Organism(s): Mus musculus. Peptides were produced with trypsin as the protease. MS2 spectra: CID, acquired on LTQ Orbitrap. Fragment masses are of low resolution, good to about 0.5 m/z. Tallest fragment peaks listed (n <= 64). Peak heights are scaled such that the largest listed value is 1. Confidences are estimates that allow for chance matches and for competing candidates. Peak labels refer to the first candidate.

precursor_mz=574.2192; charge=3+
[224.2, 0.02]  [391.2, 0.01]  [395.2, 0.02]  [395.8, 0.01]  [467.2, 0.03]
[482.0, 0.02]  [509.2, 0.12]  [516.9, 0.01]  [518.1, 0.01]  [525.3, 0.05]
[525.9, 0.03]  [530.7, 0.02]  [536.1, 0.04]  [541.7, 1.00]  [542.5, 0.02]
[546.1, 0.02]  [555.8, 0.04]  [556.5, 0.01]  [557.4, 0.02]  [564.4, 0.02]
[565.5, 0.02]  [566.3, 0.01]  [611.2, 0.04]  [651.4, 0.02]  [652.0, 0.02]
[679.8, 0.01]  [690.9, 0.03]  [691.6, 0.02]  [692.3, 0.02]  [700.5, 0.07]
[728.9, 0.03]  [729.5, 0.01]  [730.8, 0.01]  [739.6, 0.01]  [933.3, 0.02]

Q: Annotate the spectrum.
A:
mz,ion
536.1,y4
395.2,y6^2
555.8,y9^2
700.5,y11^2
541.7,precursor-98^3

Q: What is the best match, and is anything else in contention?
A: S(+79.97)PGC(+57.02)EPGS(+79.97)PRYEPK
Confidence: 0.99

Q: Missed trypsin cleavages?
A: Missed cleavage count: 1; located after R10.

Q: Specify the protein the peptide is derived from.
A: Zinc finger protein 768 (Znf768, Q8R0T2), residues 135 to 148 (other genes whose proteins hold it: 1).

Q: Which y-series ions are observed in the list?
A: y4, y6, y9 and y11.

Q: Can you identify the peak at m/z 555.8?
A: At m/z 555.8 the ion is y9^2, which denotes the last 9 residues (PGSPRYEPK), charge 2+.